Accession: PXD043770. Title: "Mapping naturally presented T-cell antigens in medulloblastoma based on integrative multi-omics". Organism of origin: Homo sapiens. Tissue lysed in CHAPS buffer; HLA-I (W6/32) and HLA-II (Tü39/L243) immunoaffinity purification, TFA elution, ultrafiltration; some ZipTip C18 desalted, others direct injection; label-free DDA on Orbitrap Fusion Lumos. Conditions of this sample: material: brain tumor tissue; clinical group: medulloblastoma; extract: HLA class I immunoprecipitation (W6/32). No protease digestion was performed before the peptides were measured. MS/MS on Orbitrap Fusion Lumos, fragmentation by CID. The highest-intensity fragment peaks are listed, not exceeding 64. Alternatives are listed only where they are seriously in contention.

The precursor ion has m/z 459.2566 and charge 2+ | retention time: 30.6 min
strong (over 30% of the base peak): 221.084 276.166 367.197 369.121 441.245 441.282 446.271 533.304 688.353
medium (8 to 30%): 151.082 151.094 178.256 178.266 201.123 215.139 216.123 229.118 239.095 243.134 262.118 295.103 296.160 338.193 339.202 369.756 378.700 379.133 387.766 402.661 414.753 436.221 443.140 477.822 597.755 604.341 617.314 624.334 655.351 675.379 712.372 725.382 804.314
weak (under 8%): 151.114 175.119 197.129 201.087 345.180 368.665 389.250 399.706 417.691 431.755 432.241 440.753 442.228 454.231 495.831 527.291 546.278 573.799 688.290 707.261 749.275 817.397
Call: EIAASGLTR, 0.99
Modified residues: none
Elemental formula: C38H68N12O14
Calculated mass: 916.4978 Da
Intensity explained: 33%
Protein: Protein rogdi homolog (ROGDI, Q9GZN7)
Species: Homo sapiens
Order not shown by the fragments: E1-I2
Fragment matches: 175.119 y1, 215.139 a2, 243.134 b2, 276.166 y2, 296.160 b3-H2O, 338.193 y7^2, 367.197 b4-H2O, 389.250 y3, 446.271 y4, 454.231 b5-H2O, 533.304 y5, 604.341 y6, 624.334 b7-H2O, 675.379 y7, 725.382 b8-H2O
Probably co-isolated: VEAARGAGW [z=2] - 229.118 b2, 262.118 y2, 527.291 b5, 546.278 y5, 617.314 y6, 655.351 b7, 688.353 y7, 712.372 b8, 817.397 y8